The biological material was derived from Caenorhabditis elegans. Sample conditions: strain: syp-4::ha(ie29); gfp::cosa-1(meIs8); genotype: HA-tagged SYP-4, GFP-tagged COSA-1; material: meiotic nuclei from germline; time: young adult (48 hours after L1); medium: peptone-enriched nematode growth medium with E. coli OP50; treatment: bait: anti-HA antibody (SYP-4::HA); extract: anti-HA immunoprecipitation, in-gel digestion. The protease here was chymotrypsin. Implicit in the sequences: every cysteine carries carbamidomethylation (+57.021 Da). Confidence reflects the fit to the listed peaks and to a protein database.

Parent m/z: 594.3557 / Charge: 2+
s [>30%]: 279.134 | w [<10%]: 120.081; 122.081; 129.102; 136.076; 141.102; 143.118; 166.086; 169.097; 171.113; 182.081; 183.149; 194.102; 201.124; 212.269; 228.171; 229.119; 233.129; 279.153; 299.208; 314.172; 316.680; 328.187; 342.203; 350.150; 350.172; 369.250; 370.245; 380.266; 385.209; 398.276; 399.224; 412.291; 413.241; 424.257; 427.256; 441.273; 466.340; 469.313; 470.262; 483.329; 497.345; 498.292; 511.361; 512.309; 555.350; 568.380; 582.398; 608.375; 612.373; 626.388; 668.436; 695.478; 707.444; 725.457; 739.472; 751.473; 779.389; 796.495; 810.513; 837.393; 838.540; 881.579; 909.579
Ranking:
1. GIKVVDLLAPY [0.99]
Mods: none; Monoisotopic mass: 1186.6962 Da; Precursor mass error: +0.6 ppm; Observed mass: 1186.697 Da; Termini: one end was not made by the enzyme; Order taken from the database: G1-I2
Matched peaks: 136.076 = imm Y, 141.102 = int. AP-CO, 143.118 = a_2, 169.097 = int. AP, 171.113 = b_2, 182.081 = y_1, 201.124 = int. DL-CO, 228.171 = int. KV, 229.119 = int. DL, 279.134 = y_2, 299.208 = b_3, 314.172 = int. VVD, 328.187 = int. VDL, 342.203 = int. DLL, 350.172 = y_3, 380.266 = b_4-H2O, 398.276 = b_4, 413.241 = int. DLLA, 427.256 = int. VVDL, 441.273 = int. VDLL, 497.345 = b_5, 612.373 = b_6, 707.444 = b_7-H2O, 725.457 = b_7, 838.540 = b_8, 881.579 = a_9, 909.579 = b_9